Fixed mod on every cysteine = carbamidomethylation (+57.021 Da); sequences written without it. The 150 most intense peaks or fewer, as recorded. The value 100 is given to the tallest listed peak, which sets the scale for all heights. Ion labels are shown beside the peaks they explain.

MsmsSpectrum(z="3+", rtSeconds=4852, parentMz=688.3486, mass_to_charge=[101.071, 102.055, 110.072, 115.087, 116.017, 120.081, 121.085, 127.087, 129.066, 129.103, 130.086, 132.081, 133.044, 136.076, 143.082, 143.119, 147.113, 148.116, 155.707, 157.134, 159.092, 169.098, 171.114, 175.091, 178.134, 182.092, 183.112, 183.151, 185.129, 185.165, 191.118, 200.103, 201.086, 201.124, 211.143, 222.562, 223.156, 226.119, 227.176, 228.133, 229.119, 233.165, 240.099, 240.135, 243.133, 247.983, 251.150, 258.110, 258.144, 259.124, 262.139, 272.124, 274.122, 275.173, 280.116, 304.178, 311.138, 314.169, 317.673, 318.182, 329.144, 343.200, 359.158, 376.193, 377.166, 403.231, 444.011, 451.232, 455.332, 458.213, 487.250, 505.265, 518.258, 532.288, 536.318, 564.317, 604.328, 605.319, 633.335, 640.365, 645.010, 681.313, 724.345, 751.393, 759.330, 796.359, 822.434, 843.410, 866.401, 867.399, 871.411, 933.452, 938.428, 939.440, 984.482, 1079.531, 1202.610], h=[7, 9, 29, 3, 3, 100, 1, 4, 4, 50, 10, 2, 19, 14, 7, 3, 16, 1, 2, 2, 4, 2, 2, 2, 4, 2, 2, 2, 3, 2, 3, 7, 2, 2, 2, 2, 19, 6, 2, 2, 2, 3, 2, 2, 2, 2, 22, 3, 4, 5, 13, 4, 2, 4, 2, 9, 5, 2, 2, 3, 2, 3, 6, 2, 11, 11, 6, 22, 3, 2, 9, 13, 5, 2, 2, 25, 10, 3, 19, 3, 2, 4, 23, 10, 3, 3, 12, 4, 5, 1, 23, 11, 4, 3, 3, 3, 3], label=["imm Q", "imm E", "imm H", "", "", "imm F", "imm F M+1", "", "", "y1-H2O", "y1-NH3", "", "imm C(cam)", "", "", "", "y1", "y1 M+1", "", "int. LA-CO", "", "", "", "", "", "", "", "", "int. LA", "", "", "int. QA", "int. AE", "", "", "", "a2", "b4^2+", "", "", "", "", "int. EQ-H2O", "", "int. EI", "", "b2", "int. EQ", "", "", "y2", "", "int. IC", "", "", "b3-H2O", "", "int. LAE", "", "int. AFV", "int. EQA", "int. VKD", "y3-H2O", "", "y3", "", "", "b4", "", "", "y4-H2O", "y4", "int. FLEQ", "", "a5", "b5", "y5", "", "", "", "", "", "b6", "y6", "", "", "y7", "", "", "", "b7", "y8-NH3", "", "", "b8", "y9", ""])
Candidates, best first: {"HLAEICFLEQAFVKDDK": 0.99}
Modified residues: only the fixed ones
Calculated monoisotopic mass: 2062.0194 Da
Backbone bonds with an ion: 13 of 16
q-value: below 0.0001
Neutral mass: 2062.024 Da

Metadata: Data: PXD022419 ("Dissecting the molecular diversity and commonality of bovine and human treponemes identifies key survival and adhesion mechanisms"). Recorded for this sample: material: cell pellet. Digestion of the proteins employed trypsin. Which instrument? Q Exactive.